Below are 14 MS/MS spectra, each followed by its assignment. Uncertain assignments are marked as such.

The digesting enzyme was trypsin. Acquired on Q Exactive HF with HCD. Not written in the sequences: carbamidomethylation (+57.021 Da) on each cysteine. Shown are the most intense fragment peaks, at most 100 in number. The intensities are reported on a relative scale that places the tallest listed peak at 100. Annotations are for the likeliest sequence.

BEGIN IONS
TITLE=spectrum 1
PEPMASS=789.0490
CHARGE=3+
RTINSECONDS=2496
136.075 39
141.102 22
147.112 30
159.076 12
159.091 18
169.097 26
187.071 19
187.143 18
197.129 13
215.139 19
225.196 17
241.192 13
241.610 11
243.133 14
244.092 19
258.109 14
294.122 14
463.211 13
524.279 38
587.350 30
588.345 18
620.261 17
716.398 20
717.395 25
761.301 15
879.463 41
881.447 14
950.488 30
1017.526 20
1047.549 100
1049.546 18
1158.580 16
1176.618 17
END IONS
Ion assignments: 147.112: y1 | 587.350: y5 | 716.398: y6 | 879.463: y7 | 950.488: y8 | 1047.549: y9 | 524.279: y9^2 | 187.071: b2 | 1158.580: y10-H2O | 159.076: a2 | 141.102: internal PA-CO | 169.097: internal PA | 187.143: internal IT-CO | 197.129: internal IT-H2O | 215.139: internal IT | 243.133: internal LE | 136.075: Y immonium | 159.091: W immonium
Likeliest peptide: ADWDNPYITLEPAYEAQQIK (good, 90%)
Precursor neutral mass: 2364.125 Da

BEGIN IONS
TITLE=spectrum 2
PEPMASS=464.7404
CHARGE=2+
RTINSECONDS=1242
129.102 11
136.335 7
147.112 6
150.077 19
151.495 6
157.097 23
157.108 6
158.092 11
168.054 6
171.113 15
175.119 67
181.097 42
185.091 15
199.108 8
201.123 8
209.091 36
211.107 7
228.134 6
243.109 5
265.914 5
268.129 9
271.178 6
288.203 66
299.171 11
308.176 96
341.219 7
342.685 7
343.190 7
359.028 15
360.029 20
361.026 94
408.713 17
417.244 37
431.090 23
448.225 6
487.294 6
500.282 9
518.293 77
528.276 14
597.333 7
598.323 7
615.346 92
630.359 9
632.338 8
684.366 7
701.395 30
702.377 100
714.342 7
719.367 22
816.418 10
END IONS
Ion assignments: 175.119: y1 | 288.203: y2 | 417.244: y3 | 518.293: y4 | 615.346: y5 | 308.176: y5^2 | 702.377: y6 | 157.108: y1-H2O | 158.092: y1-NH3 | 271.178: y2-NH3 | 500.282: y4-H2O | 597.333: y5-H2O | 598.323: y5-NH3 | 299.171: y5-H2O^2 | 684.366: y6-H2O | 342.685: y6-H2O^2 | 209.091: b2-H2O | 199.108: a2 | 157.097: internal PS-CO | 185.091: internal PS
Likeliest peptide: EPSPTELR (firm, 98%)
Precursor neutral mass: 927.466 Da

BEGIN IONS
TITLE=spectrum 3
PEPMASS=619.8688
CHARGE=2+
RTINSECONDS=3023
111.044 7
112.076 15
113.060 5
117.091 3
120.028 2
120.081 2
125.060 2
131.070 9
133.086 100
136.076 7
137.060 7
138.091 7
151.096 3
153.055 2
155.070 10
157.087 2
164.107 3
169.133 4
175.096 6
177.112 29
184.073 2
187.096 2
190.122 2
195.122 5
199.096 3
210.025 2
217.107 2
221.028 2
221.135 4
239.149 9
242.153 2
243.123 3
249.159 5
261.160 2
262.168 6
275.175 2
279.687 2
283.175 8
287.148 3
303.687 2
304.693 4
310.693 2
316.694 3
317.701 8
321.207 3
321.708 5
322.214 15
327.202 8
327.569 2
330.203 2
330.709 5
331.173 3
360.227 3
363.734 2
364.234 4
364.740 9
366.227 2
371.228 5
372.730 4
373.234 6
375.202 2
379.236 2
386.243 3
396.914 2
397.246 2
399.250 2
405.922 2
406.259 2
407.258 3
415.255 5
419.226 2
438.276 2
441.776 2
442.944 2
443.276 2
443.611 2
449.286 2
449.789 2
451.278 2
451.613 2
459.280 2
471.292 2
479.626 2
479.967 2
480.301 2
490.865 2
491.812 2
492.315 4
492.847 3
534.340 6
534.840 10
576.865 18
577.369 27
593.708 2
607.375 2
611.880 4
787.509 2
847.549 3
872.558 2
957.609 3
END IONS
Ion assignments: -
Likeliest peptide: unknown
Precursor neutral mass: 1237.723 Da

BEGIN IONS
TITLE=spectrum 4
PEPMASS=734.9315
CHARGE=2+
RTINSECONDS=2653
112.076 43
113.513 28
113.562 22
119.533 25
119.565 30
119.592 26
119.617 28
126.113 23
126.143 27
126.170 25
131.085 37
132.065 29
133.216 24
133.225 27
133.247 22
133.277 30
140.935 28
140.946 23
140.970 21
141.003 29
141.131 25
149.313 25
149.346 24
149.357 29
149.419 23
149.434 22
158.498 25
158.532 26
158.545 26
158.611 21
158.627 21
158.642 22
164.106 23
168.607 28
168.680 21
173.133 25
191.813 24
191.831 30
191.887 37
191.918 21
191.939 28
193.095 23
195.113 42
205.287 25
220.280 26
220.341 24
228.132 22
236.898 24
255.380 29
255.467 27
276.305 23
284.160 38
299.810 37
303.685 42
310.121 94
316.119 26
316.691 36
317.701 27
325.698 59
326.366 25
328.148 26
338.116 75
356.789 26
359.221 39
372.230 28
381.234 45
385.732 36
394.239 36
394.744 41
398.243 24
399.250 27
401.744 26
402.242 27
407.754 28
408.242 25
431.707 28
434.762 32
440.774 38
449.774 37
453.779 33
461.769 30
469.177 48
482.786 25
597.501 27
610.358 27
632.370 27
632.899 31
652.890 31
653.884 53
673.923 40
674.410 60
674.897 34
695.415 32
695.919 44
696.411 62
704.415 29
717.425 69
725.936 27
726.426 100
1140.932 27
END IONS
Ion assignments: -
Likeliest peptide: unidentified
Precursor neutral mass: 1467.848 Da

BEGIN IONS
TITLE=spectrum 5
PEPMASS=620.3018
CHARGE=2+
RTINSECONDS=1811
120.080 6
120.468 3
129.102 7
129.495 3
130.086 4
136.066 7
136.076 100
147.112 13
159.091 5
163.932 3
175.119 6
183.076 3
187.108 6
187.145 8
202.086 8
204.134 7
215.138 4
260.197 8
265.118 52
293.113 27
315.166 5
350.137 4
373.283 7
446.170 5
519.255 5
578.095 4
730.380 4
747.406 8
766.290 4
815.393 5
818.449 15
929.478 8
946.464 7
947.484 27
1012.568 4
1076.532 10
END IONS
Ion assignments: 147.112: y1 | 260.197: y2 | 373.283: y3 | 747.406: y6 | 818.449: y7 | 947.484: y8 | 1076.532: y9 | 293.113: b2 | 129.102: y1-H2O | 130.086: y1-NH3 | 730.380: y6-NH3 | 929.478: y8-H2O | 265.118: a2 | 446.170: internal AQDM | 136.076: Y immonium
Likeliest peptide: YEEAQDMLLK (firm, 98%)
Precursor neutral mass: 1238.589 Da

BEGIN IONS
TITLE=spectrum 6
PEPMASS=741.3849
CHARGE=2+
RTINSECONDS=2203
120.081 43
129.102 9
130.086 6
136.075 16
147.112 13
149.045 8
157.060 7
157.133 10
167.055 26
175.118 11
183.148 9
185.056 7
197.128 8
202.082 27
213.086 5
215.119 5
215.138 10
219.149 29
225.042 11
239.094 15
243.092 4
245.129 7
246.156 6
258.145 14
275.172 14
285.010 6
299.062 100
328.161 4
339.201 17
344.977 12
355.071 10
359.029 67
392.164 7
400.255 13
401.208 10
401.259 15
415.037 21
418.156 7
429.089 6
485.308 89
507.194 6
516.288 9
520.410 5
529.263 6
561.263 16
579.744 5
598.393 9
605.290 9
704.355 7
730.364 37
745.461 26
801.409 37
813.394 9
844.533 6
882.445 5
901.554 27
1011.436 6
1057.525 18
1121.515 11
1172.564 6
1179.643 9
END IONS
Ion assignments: 147.112: y1 | 275.172: y2 | 485.308: y4 | 598.393: y5 | 745.461: y6 | 844.533: y7 | 901.554: y8 | 1179.643: y10 | 202.082: b2 | 418.156: b4 | 129.102: y1-H2O | 130.086: y1-NH3 | 258.145: y2-NH3 | 185.056: b2-NH3 | 339.201: internal PIQ | 120.081: F immonium | 136.075: Y immonium
Likeliest peptide: SNTDYGVFLPIQK (firm, 99%)
Precursor neutral mass: 1480.755 Da

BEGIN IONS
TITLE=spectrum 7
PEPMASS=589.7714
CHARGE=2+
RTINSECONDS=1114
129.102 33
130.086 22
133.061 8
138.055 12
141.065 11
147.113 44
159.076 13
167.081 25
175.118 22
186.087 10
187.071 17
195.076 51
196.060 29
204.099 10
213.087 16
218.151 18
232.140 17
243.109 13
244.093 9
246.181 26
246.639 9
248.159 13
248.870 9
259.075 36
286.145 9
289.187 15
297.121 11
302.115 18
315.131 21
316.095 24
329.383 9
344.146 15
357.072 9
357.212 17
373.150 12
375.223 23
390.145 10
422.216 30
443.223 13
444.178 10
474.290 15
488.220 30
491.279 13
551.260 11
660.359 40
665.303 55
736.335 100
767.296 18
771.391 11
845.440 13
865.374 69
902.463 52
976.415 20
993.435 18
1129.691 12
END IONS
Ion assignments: 147.113: y1 | 246.181: y2 | 375.223: y3 | 474.290: y4 | 660.359: y6 | 845.440: y8 | 902.463: y9 | 129.102: y1-H2O | 130.086: y1-NH3 | 357.212: y3-H2O | 771.391: y7-NH3 | 443.223: y9-NH3^2 | 213.087: b2-CH4SO | 259.075: b2-H2O | 316.095: b3-H2O | 243.109: internal GGQ | 315.131: internal QAD | 344.146: internal DVE | 390.145: internal M[+15.9949]GGQ
Likeliest peptide: EM[+15.9949]GGQADVEVK (firm, 99%)
Precursor neutral mass: 1177.528 Da

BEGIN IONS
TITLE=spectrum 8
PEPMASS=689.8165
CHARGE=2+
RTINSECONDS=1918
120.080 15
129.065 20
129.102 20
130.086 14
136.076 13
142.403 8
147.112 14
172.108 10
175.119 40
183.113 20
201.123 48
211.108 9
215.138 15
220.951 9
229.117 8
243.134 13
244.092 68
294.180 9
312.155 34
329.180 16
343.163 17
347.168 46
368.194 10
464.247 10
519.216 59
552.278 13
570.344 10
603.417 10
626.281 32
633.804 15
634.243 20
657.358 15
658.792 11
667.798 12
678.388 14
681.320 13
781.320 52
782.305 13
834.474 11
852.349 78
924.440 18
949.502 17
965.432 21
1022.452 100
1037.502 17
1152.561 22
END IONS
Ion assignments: 175.119: y1 | 347.168: y3 | 519.216: y5 | 634.243: y6 | 781.320: y7 | 852.349: y8 | 965.432: y9 | 1022.452: y10 | 129.065: b2 | 244.092: b3 | 201.123: internal DI-CO | 229.117: internal DI | 120.080: F immonium
Likeliest peptide: GADIGLAFDGDGDR (firm, 99%)
Precursor neutral mass: 1377.618 Da

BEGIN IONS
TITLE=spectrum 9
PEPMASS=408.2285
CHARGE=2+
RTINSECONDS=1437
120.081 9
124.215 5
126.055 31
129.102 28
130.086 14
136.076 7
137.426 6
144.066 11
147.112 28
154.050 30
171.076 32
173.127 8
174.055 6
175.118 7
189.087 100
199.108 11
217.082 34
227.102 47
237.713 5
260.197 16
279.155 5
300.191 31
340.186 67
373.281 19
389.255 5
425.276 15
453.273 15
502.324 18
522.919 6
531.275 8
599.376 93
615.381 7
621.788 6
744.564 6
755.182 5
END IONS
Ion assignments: 147.112: y1 | 260.197: y2 | 373.281: y3 | 502.324: y4 | 599.376: y5 | 300.191: y5^2 | 217.082: b2 | 129.102: y1-H2O | 130.086: y1-NH3 | 189.087: a2 | 199.108: internal EP-CO | 227.102: internal EP | 340.186: internal PEL | 453.273: internal PELL
Likeliest peptide: SEPELLK (good, 90%)
Precursor neutral mass: 814.442 Da

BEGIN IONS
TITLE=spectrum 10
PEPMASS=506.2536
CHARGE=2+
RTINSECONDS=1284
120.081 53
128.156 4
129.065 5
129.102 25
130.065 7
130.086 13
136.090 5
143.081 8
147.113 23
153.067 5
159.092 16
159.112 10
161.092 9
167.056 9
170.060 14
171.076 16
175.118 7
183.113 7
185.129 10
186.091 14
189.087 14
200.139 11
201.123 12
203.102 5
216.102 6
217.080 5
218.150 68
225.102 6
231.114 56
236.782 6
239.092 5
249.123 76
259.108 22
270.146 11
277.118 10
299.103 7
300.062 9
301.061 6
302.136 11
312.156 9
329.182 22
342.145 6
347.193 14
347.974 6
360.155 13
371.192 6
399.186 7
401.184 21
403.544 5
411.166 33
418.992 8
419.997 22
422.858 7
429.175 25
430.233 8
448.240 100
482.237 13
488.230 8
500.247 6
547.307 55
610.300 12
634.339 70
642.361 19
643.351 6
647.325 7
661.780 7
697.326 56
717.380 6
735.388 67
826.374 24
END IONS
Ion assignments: 147.113: y1 | 218.150: y2 | 347.193: y3 | 448.240: y4 | 547.307: y5 | 634.339: y6 | 735.388: y7 | 277.118: b2 | 129.102: y1-H2O | 130.086: y1-NH3 | 200.139: y2-H2O | 201.123: y2-NH3 | 329.182: y3-H2O | 430.233: y4-H2O | 717.380: y7-H2O | 259.108: b2-H2O | 360.155: b3-H2O | 249.123: a2 | 161.092: internal TS-CO | 171.076: internal TS-H2O | 189.087: internal TS | 302.136: internal TEA | 120.081: F immonium
Likeliest peptide: EFTSVTEAK (firm, 99%)
Precursor neutral mass: 1010.493 Da

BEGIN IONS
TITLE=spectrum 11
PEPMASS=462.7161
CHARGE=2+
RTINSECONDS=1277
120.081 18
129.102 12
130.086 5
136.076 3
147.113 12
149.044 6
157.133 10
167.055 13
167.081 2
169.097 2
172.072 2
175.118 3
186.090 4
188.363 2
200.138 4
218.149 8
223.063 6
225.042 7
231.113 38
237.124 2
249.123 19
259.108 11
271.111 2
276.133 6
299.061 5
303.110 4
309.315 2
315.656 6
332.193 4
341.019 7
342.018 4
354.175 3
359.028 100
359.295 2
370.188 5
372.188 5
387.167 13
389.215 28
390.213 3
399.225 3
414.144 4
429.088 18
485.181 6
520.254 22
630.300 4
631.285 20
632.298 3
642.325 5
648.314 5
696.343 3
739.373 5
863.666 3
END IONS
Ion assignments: 147.113: y1 | 218.149: y2 | 332.193: y3 | 389.215: y4 | 520.254: y5 | 648.314: y6 | 129.102: y1-H2O | 130.086: y1-NH3 | 200.138: y2-H2O | 372.188: y4-NH3 | 631.285: y6-NH3 | 259.108: b2-H2O | 387.167: b3-H2O | 249.123: a2 | 303.110: internal MGN | 120.081: F immonium
Likeliest peptide: EFQMGNAK (firm, 98%)
Precursor neutral mass: 923.418 Da

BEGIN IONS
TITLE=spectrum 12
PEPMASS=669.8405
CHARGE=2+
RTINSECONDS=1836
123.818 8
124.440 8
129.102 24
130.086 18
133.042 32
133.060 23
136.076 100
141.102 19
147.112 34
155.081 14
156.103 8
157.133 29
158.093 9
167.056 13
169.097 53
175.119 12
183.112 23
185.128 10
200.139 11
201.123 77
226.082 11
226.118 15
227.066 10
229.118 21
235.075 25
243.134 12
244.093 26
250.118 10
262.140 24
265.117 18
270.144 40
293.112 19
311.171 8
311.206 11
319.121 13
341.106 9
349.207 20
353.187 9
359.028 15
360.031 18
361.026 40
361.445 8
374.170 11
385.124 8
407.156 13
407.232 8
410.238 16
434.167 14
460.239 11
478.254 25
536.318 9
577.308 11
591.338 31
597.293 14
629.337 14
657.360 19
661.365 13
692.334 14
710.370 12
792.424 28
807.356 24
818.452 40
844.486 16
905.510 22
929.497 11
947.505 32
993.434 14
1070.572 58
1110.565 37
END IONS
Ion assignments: 147.112: y1 | 349.207: y3 | 478.254: y4 | 591.338: y5 | 818.452: y7 | 947.505: y8 | 1110.565: y9 | 229.118: b2 | 129.102: y1-H2O | 130.086: y1-NH3 | 460.239: y4-H2O | 929.497: y8-H2O | 374.170: b3-H2O | 201.123: a2 | 407.156: internal YEN | 136.076: Y immonium
Likeliest peptide: EVYENLIETTK (good, 90%)
Precursor neutral mass: 1337.666 Da

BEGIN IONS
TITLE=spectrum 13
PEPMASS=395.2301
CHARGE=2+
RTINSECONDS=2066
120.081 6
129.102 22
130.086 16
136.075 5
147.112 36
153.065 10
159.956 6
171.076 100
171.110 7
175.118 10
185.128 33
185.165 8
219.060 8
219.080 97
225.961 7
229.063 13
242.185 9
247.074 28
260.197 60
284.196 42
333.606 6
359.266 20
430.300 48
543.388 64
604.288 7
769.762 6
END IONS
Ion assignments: 147.112: y1 | 260.197: y2 | 359.266: y3 | 430.300: y4 | 543.388: y5 | 247.074: b2 | 129.102: y1-H2O | 130.086: y1-NH3 | 242.185: y2-H2O | 229.063: b2-H2O | 219.080: a2 | 185.128: internal LA | 284.196: internal LAV
Likeliest peptide: DMLAVLK (good, 95%)
Precursor neutral mass: 788.446 Da

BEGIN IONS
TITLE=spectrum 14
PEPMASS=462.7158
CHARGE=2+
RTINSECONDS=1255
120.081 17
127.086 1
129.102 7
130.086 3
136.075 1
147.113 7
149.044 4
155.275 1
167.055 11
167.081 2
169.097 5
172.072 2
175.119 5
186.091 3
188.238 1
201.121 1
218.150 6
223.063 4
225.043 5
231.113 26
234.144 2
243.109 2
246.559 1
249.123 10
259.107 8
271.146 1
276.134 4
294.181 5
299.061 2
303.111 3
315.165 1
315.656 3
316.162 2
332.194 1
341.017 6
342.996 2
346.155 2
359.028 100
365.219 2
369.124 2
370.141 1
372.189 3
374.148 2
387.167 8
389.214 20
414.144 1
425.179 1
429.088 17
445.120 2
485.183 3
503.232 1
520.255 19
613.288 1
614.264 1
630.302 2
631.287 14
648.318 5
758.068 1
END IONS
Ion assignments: 147.113: y1 | 218.150: y2 | 332.194: y3 | 389.214: y4 | 520.255: y5 | 648.318: y6 | 129.102: y1-H2O | 130.086: y1-NH3 | 201.121: y2-NH3 | 315.165: y3-NH3 | 372.189: y4-NH3 | 503.232: y5-NH3 | 631.287: y6-NH3 | 259.107: b2-H2O | 387.167: b3-H2O | 249.123: a2 | 243.109: internal GNA | 303.111: internal MGN | 374.148: internal MGNA | 120.081: F immonium
Likeliest peptide: EFQMGNAK (firm, 98%)
Precursor neutral mass: 923.417 Da